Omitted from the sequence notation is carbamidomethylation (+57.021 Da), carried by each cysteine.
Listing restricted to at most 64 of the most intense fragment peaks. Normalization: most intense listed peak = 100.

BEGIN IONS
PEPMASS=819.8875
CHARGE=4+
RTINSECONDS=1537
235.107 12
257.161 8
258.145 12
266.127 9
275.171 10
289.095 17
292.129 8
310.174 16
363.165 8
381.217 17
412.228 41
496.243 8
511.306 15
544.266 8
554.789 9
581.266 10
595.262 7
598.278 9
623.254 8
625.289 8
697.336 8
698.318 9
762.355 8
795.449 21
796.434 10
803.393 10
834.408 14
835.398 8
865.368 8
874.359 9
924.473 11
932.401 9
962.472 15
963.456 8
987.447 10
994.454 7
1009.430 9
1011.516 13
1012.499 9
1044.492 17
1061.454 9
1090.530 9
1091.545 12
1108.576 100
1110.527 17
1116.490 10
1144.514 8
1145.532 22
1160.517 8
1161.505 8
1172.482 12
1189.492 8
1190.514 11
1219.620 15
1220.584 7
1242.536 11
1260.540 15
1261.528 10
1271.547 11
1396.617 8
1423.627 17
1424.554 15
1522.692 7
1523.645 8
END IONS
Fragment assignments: [(235.107, "b2"), (257.161, "y2-H2O"), (258.145, "y2-NH3"), (275.171, "y2"), (289.095, "internal CQ"), (292.129, "internal YQ"), (363.165, "b3"), (412.228, "y3"), (511.306, "y4"), (554.789, "y10^2+"), (598.278, "internal PSEGNL"), (795.449, "y7"), (874.359, "b8"), (924.473, "y8"), (987.447, "b9"), (1011.516, "y9"), (1091.545, "y10-NH3"), (1108.576, "y10"), (1116.490, "b10"), (1145.532, "y21^2+"), (1219.620, "y11-NH3"), (1242.536, "b12-H2O"), (1260.540, "b12"), (1261.528, "b24-NH3^2+"), (1423.627, "b13"), (1522.692, "b14")]
Likeliest peptide: AYQETSGHLESGYVISGTCQPSEGNLVHQK, high, 99%
Monoisotopic mass: 3275.5153 Da
Mass error: +1.7 ppm
Observed mass: 3275.521 Da
Order not shown by the fragments: A1-Y2, E4-H8, S11-G12, I15-Q20, G24-L26, Q29-K30

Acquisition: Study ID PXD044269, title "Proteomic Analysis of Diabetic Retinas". Sample source (organism): Mus musculus. Recorded for this sample: strain: C57BL/6J; material: retina; extract: global proteome (no glycan enrichment). Digestion protease: trypsin. Note that the data were acquired on LTQ Orbitrap Velos with HCD fragmentation.